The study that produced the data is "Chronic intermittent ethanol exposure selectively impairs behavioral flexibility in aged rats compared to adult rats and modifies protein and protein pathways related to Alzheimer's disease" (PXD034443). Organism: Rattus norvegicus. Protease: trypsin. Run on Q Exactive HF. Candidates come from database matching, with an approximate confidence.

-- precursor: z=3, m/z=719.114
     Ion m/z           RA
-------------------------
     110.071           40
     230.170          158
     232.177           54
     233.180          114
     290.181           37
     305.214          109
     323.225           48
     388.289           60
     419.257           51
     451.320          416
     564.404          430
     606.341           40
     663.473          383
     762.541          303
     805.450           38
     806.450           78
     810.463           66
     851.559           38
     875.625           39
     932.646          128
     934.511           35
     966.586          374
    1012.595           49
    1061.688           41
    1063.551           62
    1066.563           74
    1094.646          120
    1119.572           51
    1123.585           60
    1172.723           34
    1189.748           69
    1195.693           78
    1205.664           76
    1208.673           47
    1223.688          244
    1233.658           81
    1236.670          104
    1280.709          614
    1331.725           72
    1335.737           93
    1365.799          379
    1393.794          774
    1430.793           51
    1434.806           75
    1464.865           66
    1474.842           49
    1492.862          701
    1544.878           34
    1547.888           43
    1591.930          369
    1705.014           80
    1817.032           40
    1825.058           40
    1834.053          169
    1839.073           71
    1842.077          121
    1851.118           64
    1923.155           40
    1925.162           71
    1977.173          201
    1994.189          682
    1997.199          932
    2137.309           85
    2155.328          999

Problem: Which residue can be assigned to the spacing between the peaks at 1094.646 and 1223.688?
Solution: The spacing comes out at 129.042. That corresponds to glutamate (E), residue mass 129.043.

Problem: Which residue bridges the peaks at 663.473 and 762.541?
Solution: It works out to 99.068, which fits valine (V) (residue mass 99.068).

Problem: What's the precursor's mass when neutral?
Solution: Applying (m/z − 1.00728) × 3 yields 2154.320 Da.

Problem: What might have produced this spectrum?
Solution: [TMTpro]-NK[TMTpro]DQEGIVVLK[TMTpro] (0.99)

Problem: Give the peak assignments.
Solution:
mz,ion
305.21,tag ion
419.26,b1
451.32,y1
564.40,y2
663.47,y3
762.54,y4
851.56,b2
875.63,y5
932.65,y6
966.59,b3
1061.69,y7
1094.65,b4
1172.72,y8-NH3
1189.75,y8
1195.69,a5
1223.69,b5
1280.71,b6
1365.80,a7
1393.79,b7
1464.87,a8
1474.84,b8-H2O
1492.86,b8
1591.93,b9
1705.01,b10
2155.33,precursor

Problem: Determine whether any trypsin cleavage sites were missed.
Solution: The count is 1, after K2.

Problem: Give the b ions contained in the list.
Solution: b1, b2, b3, b4, b5, b6, b7, b8, b9 and b10.

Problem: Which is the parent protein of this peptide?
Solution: Intersectin-1 (Itsn1, Q9WVE9), residues 461 to 471.

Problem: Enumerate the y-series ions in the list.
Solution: y1, y2, y3, y4, y5, y6, y7 and y8.